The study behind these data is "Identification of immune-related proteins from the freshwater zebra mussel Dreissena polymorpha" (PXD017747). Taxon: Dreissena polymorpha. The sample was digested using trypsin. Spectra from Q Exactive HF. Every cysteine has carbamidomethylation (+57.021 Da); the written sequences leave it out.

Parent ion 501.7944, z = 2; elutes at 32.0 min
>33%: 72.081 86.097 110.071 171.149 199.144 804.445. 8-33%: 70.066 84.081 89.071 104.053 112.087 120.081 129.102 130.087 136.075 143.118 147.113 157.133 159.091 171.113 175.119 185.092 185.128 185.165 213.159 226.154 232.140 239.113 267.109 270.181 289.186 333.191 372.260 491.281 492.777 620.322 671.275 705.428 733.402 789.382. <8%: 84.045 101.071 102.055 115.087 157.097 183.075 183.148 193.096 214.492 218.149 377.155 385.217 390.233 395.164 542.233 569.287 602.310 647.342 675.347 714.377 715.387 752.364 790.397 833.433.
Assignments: 147.113 (y1 +K), 218.149 (y2 +A), 289.186 (y3 +A), 390.233 (y4 +T), 491.281 (y5 +T), 620.322 (y6 +E), 733.402 (y7 +L), 804.445 (y8 +A), 199.144 (b2 +VV), 270.181 (b3 +A), 129.102 (y1-H2O), 130.087 (y1-NH3), 602.310 (y6-H2O), 171.149 (a2), 143.118 (int(VA-CO)), 157.133 (int(AL-CO)), 171.113 (int(VA)), 185.128 (int(AL)), 72.081 (immonium V), 84.045 (immonium E-H2O), 84.081 (immonium K-NH3), 86.097 (immonium L/I), 102.055 (immonium E)
Ranked matches:
- VVALETTAAK [secure]
Explained intensity: 58%
Cleavages seen: 8 of 9
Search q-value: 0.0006
From protein: C1q domain-containing protein (DPMN_099125, A0A9D4LDH3)
Protein's organism: Dreissena polymorpha
Neutral mass: 1001.574 Da
Stretches of unproven order: none